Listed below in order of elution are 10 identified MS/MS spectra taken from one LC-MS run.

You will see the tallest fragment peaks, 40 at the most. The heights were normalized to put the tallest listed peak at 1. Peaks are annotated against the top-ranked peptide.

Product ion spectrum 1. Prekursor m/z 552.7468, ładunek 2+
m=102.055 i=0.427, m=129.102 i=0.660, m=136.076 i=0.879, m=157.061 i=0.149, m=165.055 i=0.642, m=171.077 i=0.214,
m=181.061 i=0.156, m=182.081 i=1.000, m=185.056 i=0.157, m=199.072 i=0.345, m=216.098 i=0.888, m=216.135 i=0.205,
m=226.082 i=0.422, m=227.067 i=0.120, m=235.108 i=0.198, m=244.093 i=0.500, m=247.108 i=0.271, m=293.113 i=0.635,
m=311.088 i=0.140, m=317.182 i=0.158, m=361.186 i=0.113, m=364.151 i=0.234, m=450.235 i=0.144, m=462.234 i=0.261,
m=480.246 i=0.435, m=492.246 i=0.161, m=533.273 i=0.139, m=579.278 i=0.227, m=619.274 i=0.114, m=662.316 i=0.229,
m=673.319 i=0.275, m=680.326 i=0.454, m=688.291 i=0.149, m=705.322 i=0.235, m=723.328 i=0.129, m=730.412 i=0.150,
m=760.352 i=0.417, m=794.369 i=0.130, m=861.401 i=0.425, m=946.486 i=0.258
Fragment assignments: 102.06 immonium E, 136.08 immonium Y, 182.08 y(1), 216.10 a(2), 216.14 int. SK, 226.08 b(2)-H2O, 227.07 b(2)-NH3, 235.11 int. YA, 244.09 b(2), 293.11 y(2)-H2O, 317.18 int. TSK, 364.15 y(3)-H2O, 450.24 int. SKYA, 480.25 int. TSKY, 492.25 int. KYAE, 673.32 y(5), 705.32 b(6)-H2O, 723.33 b(6), 760.35 y(6), 794.37 b(7), 861.40 y(7)
Likeliest peptide: NETSKYAEY
Probability correct: 99%
Next best: n/a

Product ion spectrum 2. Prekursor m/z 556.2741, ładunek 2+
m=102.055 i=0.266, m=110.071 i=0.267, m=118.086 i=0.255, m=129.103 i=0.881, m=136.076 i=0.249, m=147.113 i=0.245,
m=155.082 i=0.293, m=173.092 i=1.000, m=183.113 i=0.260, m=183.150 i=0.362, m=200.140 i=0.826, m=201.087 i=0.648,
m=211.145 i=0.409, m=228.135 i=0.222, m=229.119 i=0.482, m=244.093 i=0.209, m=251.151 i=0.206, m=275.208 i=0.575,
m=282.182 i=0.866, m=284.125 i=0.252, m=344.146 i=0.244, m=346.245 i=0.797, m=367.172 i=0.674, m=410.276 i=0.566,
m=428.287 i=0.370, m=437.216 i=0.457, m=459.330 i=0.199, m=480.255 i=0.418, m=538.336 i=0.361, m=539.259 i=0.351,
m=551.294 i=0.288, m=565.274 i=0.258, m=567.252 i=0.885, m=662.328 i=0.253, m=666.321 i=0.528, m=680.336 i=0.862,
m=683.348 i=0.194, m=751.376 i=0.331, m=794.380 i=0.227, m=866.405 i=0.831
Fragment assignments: 102.06 immonium E, 110.07 immonium H, 118.09 y(1), 173.09 a(2), 201.09 b(2), 228.14 y(2)-H2O, 229.12 y(2)-NH3, 344.15 y(3)-NH3, 367.17 int. TQH, 437.22 int. HIAD, 480.26 int. TQHI, 539.26 a(5), 567.25 b(5), 662.33 b(6)-H2O, 680.34 b(6), 751.38 b(7), 866.41 b(8)
Likeliest peptide: AETQHIADQV
Probability correct: 99%
Next best: n/a

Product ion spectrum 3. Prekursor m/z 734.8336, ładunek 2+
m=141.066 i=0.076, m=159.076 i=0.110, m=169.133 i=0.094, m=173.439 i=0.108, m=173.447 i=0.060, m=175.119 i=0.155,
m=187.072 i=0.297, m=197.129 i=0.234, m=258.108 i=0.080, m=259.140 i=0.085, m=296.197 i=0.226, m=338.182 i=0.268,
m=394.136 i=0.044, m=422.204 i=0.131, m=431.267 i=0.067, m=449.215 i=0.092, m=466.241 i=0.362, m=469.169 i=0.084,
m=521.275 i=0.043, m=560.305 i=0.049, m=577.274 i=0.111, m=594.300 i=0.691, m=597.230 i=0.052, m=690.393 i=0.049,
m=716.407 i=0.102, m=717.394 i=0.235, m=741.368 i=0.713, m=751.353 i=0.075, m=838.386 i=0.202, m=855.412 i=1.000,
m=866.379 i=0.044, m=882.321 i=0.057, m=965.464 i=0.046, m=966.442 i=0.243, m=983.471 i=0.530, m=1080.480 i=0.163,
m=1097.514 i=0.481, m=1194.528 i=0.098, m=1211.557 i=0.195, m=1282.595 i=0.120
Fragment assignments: 159.08 a(2), 187.07 b(2), 258.11 b(3), 338.18 y(2), 449.22 y(3)-NH3, 466.24 y(3), 469.17 b(5)-NH3, 577.27 y(4)-NH3, 594.30 y(4), 597.23 b(6)-NH3, 741.37 y(5), 838.39 y(6)-NH3, 855.41 y(6), 966.44 y(7)-NH3, 983.47 y(7), 1080.48 y(8)-NH3, 1097.51 y(8), 1194.53 y(9)-NH3, 1211.56 y(9), 1282.60 y(10)
Likeliest peptide: GEANNQNFQQRY
Probability correct: 99%
Next best: n/a

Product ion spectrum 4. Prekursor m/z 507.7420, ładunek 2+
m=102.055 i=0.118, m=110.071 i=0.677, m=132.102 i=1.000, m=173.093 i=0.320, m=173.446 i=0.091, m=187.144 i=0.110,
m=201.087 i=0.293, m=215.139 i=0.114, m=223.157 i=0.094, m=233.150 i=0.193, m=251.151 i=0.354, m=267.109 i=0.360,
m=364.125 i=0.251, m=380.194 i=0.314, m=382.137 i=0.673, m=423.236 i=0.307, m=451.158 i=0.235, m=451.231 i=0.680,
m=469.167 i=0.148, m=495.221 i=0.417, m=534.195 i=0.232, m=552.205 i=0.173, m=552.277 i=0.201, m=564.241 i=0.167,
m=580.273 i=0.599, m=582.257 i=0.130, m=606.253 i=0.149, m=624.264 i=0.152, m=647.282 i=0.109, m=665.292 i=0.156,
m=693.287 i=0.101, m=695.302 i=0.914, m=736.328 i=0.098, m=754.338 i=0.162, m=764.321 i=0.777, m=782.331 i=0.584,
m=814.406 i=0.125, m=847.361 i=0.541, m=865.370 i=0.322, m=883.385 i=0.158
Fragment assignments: 102.06 immonium E, 110.07 immonium H, 132.10 y(1), 173.09 a(2), 201.09 b(2), 215.14 y(2)-H2O, 223.16 int. IH-CO, 233.15 y(2), 251.15 int. IH, 267.11 int. HE, 364.13 int. HED-H2O, 380.19 int. EIH, 382.14 int. HED, 423.24 a(4), 451.23 b(4), 469.17 int. HEDS, 495.22 int. IHED, 552.28 a(5), 580.27 b(5), 695.30 b(6), 754.34 a(7), 764.32 b(7)-H2O, 782.33 b(7), 865.37 b(8)-H2O, 883.39 b(8)
Likeliest peptide: AEIHEDSTI
Probability correct: 99%
Next best: n/a

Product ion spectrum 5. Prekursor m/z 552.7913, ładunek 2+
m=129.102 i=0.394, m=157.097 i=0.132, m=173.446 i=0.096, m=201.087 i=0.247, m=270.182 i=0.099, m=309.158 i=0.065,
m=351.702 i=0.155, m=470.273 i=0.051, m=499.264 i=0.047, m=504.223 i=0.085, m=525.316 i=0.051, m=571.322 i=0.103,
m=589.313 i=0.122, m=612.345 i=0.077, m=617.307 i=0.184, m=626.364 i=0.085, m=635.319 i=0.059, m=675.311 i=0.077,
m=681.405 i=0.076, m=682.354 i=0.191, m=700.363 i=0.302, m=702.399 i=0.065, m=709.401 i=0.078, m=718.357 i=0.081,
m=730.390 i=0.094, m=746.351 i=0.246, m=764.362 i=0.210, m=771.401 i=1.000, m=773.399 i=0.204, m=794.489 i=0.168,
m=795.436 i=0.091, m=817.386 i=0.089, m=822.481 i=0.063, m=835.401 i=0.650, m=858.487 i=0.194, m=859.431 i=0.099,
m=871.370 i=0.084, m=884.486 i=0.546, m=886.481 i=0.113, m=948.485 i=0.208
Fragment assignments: 129.10 a(2), 157.10 b(2), 201.09 y(2)-H2O, 270.18 b(3), 309.16 y(5)-H2O^2, 470.27 int. IAER, 499.26 b(9)-H2O^2, 504.22 int. AERM[Oxidation], 571.32 y(5)-CH4SO, 617.31 y(5)-H2O, 626.36 b(6), 635.32 y(5), 700.36 y(6)-CH4SO, 709.40 b(7)-CH4SO, 746.35 y(6)-H2O, 764.36 y(6), 771.40 y(7)-CH4SO, 773.40 b(7), 817.39 y(7)-H2O, 822.48 b(8)-CH4SO, 835.40 y(7), 858.49 a(8), 884.49 y(8)-CH4SO, 886.48 b(8), 948.49 y(8)
Likeliest peptide: GVIAERM[Oxidation]IEA
Probability correct: 99%
Next best: n/a

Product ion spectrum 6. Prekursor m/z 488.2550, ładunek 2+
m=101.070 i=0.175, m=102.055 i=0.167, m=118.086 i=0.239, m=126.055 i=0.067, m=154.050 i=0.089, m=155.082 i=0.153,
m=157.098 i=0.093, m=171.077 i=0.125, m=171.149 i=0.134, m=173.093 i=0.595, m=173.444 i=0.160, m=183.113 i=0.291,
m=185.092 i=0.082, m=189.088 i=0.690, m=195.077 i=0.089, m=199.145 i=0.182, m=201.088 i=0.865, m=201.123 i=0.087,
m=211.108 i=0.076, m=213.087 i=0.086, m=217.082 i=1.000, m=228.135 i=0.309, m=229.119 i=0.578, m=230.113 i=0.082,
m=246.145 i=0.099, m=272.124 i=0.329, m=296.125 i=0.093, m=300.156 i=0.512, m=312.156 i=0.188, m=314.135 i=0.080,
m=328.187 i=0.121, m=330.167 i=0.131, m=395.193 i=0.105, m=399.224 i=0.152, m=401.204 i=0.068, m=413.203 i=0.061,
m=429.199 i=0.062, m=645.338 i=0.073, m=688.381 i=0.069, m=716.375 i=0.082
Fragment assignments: 101.07 immonium Q, 102.06 immonium E, 118.09 y(1), 173.09 a(2), 201.09 b(2), 228.14 y(2)-H2O, 229.12 y(2)-NH3, 246.15 y(2), 300.16 b(3), 328.19 int. EVV, 330.17 y(3)-NH3, 399.22 b(4)
Likeliest peptide: AEVVETTQV
Probability correct: 99%
Next best: n/a

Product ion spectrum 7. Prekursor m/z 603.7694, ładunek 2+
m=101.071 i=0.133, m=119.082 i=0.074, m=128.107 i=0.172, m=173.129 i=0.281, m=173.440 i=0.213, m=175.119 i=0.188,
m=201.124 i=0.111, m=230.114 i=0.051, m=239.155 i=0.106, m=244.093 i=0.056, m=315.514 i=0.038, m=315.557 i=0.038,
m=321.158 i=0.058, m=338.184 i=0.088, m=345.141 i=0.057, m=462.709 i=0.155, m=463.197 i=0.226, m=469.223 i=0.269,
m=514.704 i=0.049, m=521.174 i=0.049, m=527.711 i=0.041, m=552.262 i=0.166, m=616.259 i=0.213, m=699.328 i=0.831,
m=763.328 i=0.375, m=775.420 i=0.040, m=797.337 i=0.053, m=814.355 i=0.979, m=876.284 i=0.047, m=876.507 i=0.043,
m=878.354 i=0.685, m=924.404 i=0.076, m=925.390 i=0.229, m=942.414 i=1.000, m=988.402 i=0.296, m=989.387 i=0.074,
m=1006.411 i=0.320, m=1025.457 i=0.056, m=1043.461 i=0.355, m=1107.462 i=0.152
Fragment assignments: 101.07 immonium Q, 173.13 a(2), 175.12 y(1), 201.12 b(2), 321.16 y(2)-NH3, 338.18 y(2), 345.14 int. TQD, 469.22 y(3), 552.26 y(4)-CH4SO, 616.26 y(4), 699.33 y(5)-CH4SO, 763.33 y(5), 814.36 y(6)-CH4SO, 878.35 y(6), 942.41 y(7)-CH4SO, 988.40 y(7)-H2O, 989.39 y(7)-NH3, 1006.41 y(7), 1043.46 y(8)-CH4SO, 1107.46 y(8)
Likeliest peptide: VTQDFM[Oxidation]MYR
Probability correct: 95%
Next best: VTQDFMM[Oxidation]YR - 5%

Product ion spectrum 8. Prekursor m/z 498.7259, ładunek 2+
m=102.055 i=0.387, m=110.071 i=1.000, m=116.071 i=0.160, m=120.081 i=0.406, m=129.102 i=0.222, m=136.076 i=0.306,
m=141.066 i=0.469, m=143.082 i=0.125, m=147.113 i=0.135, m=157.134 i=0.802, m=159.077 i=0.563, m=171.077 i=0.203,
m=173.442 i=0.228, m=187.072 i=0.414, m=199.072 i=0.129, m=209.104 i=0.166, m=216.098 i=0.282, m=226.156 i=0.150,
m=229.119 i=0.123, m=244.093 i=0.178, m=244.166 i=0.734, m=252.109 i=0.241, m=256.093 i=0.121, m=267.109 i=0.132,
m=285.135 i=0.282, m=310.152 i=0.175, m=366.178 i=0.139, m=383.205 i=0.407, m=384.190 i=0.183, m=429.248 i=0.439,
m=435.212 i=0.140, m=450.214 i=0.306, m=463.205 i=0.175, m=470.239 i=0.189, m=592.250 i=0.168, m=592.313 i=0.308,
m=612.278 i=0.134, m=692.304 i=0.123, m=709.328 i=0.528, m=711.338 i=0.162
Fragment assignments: 102.06 immonium E, 110.07 immonium H, 120.08 immonium F, 159.08 a(2), 187.07 b(2), 256.09 b(3)-H2O, 310.15 int. TAH, 450.21 y(3)
Likeliest peptide: GESTTAHFF
Probability correct: 90%
Next best: n/a

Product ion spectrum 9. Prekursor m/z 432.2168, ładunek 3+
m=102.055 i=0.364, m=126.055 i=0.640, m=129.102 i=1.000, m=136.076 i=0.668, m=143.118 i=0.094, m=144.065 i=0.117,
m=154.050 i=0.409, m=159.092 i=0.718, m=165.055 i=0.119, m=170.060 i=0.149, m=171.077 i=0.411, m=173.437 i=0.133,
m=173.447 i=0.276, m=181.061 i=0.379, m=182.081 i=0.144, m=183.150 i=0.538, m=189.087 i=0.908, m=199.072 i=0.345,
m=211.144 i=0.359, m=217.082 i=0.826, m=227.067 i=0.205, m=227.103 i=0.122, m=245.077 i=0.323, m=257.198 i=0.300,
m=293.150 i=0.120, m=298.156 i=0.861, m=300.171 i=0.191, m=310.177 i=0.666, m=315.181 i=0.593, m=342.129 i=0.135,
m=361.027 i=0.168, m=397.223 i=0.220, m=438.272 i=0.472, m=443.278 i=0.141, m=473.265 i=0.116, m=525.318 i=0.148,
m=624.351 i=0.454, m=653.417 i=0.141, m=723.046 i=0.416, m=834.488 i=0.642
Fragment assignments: 102.06 immonium E, 136.08 immonium Y, 159.09 immonium W, 182.08 y(1), 183.15 int. PL-CO, 189.09 a(2), 199.07 b(2)-H2O, 211.14 int. PL, 217.08 b(2), 227.07 int. ED-H2O, 227.10 int. EP, 245.08 int. ED, 257.20 int. KK, 293.15 y(2)-NH3, 300.17 int. LW, 310.18 y(2), 315.18 int. WK, 342.13 int. DEP, 397.22 int. PLW, 438.27 y(3), 443.28 int. WKK, 473.27 y(7)-H2O^2, 525.32 int. PLWK, 624.35 y(4), 653.42 int. PLWKK, 834.49 y(6)
Likeliest peptide: SEDEPLWKKY
Probability correct: 99%
Next best: n/a

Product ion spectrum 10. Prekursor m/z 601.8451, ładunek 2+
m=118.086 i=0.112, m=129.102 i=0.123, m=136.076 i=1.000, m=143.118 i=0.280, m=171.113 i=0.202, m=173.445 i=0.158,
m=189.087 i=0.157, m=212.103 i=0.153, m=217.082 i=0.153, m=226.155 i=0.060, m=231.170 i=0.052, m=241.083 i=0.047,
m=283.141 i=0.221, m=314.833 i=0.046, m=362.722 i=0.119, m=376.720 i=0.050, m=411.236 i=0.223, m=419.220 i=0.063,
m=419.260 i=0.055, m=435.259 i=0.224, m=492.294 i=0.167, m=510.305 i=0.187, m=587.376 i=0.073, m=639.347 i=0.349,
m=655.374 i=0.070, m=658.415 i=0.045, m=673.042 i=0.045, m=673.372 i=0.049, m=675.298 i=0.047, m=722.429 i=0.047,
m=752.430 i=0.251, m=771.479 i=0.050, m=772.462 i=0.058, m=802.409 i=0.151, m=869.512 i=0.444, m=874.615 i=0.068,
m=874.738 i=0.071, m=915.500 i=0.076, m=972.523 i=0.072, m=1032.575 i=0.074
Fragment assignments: 118.09 y(1), 136.08 immonium Y, 143.12 a(2), 171.11 b(2), 212.10 int. PN, 231.17 y(2), 283.14 int. PNA, 411.24 int. PNAK, 435.26 y(8)^2, 510.31 int. PNAKV, 587.38 y(5), 639.35 int. PNAKVE, 658.42 y(6), 772.46 y(7), 869.51 y(8), 972.52 b(9), 1032.58 y(9)
Likeliest peptide: AVYPNAKVELV
Probability correct: 99%
Next best: n/a

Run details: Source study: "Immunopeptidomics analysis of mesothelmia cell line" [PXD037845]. Sample species: Homo sapiens. Sample preparation did not include digestion with a protease. MS used: Orbitrap Fusion.